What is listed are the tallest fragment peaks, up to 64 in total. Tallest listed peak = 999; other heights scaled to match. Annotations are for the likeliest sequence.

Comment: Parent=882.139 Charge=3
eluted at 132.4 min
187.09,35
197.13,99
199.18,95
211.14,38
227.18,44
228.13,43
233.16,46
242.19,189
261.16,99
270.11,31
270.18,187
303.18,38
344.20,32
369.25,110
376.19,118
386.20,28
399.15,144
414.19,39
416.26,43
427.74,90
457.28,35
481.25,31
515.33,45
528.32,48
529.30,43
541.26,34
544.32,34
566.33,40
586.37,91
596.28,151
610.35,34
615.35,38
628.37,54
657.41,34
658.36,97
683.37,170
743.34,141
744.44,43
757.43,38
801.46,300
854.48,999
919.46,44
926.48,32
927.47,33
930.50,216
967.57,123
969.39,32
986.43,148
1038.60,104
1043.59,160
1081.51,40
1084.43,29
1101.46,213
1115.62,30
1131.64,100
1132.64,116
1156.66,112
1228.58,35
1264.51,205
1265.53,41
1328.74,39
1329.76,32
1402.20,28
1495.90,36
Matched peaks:
  801.46 y8
  930.50 y9
  242.19 a2
  270.18 b2
  683.37 b6
  1043.59 y10
  399.15 EPGD internal
  1156.66 y11
  369.25 b3
  586.37 y5
  515.33 y4
  744.44 y7
  416.26 y3
  1081.51 b10
  303.18 y2
  1228.58 b11
  657.41 y6
  270.11 PGD internal
Top candidate: [+57.0215]-IVVQGEPGDEFFIILEGSAAVLQR
ID confidence: 0.75
Precursor neutral mass: 2643.395 Da

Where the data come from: This sample is of Homo sapiens origin. Conditions of this sample: strain: UM-UC-3; material: cultured cells; genotype: HDAC5 overexpression (lentiviral); health: urothelial carcinoma; medium: DMEM GlutaMAX with 10% fetal calf serum. Peptides were produced with trypsin as the protease. Fragmentation by HCD; spectra measured on Q Exactive.